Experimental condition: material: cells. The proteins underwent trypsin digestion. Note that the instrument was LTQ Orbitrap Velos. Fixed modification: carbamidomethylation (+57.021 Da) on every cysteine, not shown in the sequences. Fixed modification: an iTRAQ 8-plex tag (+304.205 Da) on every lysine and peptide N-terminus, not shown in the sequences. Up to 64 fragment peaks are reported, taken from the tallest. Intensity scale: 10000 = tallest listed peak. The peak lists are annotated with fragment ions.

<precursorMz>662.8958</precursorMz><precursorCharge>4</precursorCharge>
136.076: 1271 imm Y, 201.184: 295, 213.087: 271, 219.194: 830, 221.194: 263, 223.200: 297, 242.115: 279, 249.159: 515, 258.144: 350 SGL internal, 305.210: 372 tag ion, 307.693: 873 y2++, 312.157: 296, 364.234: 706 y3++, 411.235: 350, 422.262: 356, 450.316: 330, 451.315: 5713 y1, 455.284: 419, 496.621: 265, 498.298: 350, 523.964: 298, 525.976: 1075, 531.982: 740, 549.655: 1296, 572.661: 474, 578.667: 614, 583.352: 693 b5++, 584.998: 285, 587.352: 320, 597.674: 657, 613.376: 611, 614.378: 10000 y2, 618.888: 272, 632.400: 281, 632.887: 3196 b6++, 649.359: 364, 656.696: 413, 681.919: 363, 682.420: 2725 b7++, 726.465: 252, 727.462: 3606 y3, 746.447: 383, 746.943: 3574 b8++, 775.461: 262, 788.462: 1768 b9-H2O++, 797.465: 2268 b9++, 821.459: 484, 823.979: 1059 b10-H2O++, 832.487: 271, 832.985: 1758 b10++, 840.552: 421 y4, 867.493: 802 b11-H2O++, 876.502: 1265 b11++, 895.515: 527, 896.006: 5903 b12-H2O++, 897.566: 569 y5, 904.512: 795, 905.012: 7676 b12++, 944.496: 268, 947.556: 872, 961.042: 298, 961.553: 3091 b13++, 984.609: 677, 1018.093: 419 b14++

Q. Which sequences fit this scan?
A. KLEEGVVETASGLLYK (confidence 99%)

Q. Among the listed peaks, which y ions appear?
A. y1, y2, y3, y4 and y5.